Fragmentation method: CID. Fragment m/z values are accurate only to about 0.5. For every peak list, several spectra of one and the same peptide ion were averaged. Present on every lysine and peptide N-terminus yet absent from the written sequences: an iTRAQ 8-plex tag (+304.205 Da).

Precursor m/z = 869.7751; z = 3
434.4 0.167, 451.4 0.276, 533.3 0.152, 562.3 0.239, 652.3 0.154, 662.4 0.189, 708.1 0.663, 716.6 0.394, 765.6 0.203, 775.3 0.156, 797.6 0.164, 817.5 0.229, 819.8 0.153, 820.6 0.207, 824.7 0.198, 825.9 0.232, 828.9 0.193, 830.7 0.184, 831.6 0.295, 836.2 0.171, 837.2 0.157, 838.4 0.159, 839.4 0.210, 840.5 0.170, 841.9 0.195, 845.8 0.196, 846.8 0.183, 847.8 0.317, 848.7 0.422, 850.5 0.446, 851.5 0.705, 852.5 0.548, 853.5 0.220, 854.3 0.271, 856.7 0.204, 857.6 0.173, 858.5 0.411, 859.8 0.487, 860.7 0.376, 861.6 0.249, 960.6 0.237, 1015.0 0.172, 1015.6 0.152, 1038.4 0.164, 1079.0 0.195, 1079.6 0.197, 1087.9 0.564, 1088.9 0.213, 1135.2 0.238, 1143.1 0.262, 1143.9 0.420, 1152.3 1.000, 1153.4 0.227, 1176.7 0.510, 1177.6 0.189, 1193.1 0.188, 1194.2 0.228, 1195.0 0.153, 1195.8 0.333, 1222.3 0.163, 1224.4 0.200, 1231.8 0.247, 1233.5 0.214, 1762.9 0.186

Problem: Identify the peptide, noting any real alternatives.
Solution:
  EVESVVNDQSQQDEHQK, 0.99

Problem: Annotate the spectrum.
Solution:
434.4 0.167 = b1, 451.4 0.276 = y1, 533.3 0.152 = b2, 562.3 0.239 = ?, 652.3 0.154 = ?, 662.4 0.189 = b3, 708.1 0.663 = ?, 716.6 0.394 = y3 or y9(2+), 765.6 0.203 = ?, 775.3 0.156 = ?, 797.6 0.164 = ?, 817.5 0.229 = ?, 819.8 0.153 = ?, 820.6 0.207 = a5, 824.7 0.198 = b12(2+), 825.9 0.232 = ?, 828.9 0.193 = ?, 830.7 0.184 = ?, 831.6 0.295 = ?, 836.2 0.171 = ?, 837.2 0.157 = ?, 838.4 0.159 = ?, 839.4 0.210 = ?, 840.5 0.170 = ?, 841.9 0.195 = ?, 845.8 0.196 = ?, 846.8 0.183 = ?, 847.8 0.317 = ?, 848.7 0.422 = b5, 850.5 0.446 = ?, 851.5 0.705 = ?, 852.5 0.548 = ?, 853.5 0.220 = ?, 854.3 0.271 = ?, 856.7 0.204 = ?, 857.6 0.173 = ?, 858.5 0.411 = ?, 859.8 0.487 = ?, 860.7 0.376 = ?, 861.6 0.249 = ?, 960.6 0.237 = y5, 1015.0 0.172 = b15(2+), 1015.6 0.152 = ?, 1038.4 0.164 = y15(2+), 1079.0 0.195 = ?, 1079.6 0.197 = ?, 1087.9 0.564 = y16(2+), 1088.9 0.213 = ?, 1135.2 0.238 = ?, 1143.1 0.262 = ?, 1143.9 0.420 = ?, 1152.3 1.000 = ?, 1153.4 0.227 = ?, 1176.7 0.510 = b8, 1177.6 0.189 = b8 isotope, 1193.1 0.188 = ?, 1194.2 0.228 = ?, 1195.0 0.153 = ?, 1195.8 0.333 = ?, 1222.3 0.163 = ?, 1224.4 0.200 = ?, 1231.8 0.247 = ?, 1233.5 0.214 = ?, 1762.9 0.186 = b13

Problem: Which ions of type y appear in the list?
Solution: y1, y5, y15 and y16.

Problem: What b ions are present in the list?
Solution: b1, b2, b3, b5, b8, b12, b13 and b15.